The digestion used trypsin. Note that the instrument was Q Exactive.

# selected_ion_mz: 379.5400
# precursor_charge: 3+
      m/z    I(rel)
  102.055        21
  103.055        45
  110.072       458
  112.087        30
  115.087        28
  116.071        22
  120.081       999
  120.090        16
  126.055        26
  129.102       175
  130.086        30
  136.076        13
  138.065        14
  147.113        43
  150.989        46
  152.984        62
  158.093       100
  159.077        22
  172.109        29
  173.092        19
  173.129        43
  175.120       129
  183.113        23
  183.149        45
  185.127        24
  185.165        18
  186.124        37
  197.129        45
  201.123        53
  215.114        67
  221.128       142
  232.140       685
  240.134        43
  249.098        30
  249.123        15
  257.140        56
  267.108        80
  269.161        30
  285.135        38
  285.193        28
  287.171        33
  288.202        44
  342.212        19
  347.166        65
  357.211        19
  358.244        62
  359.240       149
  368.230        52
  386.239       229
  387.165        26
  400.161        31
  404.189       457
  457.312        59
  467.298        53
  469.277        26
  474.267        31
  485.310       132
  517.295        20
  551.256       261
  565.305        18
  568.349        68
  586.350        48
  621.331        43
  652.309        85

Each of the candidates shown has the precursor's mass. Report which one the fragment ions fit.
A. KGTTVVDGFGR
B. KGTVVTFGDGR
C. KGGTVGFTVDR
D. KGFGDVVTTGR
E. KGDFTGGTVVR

B
Matches (b and y ions) = 6 for A, 11 for B, 2 for C, 3 for D and 2 for E.

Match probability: 99%
Interpreted peaks:
* 120.081 = Imm-F
* 232.140 = y2+
* 404.189 = y4+
* 551.256 = y5+
* 386.239 = b4+
* 221.128 = TF-CO internal
* 485.310 = b5+
* 175.120 = y1+
* 158.093 = y1-NH3+
* 652.309 = y6+
* 568.349 = b6-H2O+
* 215.114 = y2-NH3+
* 347.166 = y3+
* 358.244 = a4+
* 457.312 = a5+
* 201.123 = TV internal
* 467.298 = b5-H2O+
* 368.230 = b4-H2O+
* 586.350 = b6+
* 173.129 = TV-CO internal
* 186.124 = b2+
* 287.171 = b3+
* 112.087 = Imm-R-NH3
* 269.161 = b3-H2O+
* 387.165 = y4-NH3+
* 183.113 = TV-H2O internal
* 159.077 = GT internal
* 357.211 = GTVV internal
* 249.123 = TF internal